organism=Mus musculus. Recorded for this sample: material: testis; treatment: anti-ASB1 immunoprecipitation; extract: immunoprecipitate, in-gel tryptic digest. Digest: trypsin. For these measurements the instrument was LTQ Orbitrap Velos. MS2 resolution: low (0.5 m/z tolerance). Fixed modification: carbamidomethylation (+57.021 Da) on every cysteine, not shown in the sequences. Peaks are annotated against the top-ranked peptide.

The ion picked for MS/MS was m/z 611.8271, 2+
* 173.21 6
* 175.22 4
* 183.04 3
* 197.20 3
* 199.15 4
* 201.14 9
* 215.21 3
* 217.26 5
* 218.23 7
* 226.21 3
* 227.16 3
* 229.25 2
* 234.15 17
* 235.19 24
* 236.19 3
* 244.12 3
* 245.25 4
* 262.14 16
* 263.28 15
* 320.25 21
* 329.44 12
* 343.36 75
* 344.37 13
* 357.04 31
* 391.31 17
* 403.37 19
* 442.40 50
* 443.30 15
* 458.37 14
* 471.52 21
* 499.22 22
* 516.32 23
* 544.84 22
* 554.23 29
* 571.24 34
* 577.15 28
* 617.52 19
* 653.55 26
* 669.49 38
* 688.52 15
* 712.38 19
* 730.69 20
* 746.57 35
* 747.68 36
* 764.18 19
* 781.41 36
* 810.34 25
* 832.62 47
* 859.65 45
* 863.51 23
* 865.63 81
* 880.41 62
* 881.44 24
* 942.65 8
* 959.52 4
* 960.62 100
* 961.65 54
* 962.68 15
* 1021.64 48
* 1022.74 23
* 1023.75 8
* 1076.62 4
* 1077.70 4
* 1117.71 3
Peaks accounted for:
ion	m/z
y(3) +PVK	343.36
y(4) +V	442.40
y(6) +NI	669.49
y(7) +Y	832.62
y(9) +GA	960.62
b(3) +DFG	320.25
b(4) +A	391.31
b(5) +Y	554.23
b(7) +NI	781.41
b(8) +V	880.41
b(10) +PV	1076.62
y(2)-NH3	229.25
y(9)-H2O	942.65
b(2)-H2O	245.25
b(8)-NH3	863.51
b(9)-H2O	959.52
a(2)	235.19
y(4)+i	443.30
b(8)+i	881.44
y(9)+i	961.65
Candidates:
* DFGAYNIVPVK	99%
Molecular formula: C58H87N13O16
Calculated mass: 1221.6394 Da
Precursor mass error: +0.2 ppm
Matched intensity: 45%
Bonds covered: 7 of 10
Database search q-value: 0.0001
Source protein: Predicted gene 15229 (Gm15229, A0ABJ3HNY8)
Location: 78-88
Protein's organism: Mus musculus
Observed mass: 1221.640 Da
Stretches of unproven order: D1-F2, N6-I7, P9-V10